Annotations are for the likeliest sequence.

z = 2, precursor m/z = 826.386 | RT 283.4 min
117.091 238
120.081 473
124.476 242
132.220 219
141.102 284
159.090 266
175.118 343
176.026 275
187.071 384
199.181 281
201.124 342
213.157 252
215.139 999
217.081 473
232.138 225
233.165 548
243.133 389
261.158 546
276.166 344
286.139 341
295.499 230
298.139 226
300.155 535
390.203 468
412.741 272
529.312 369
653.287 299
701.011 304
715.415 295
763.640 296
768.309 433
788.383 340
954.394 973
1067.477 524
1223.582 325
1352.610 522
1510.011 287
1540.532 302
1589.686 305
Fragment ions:
159.090 → imm(W)
175.118 → y1
187.071 → b2
232.138 → y2
286.139 → int(EGV)
300.155 → b3
653.287 → y5
768.309 → y6
954.394 → y7
1067.477 → y8
1352.610 → y11
Suggested sequence: DAIEGVLWDEYEGR 99%
Modifications: none
Chemical formula: C73H106N18O26
From protein: Trehalase (TRIADDRAFT_64009, B3RZE8)
Neutral mass: 1650.757 Da
Order not fixed by the main ion series: D1-A2, E4-V6, E10-E12

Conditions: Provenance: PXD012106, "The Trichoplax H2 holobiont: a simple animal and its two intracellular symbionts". The analysed material came from Trichoplax sp. H2. Recorded for this sample: material: whole animals. Enzyme used for proteolysis: trypsin. Fragment spectra were generated by HCD and measured on Q Exactive.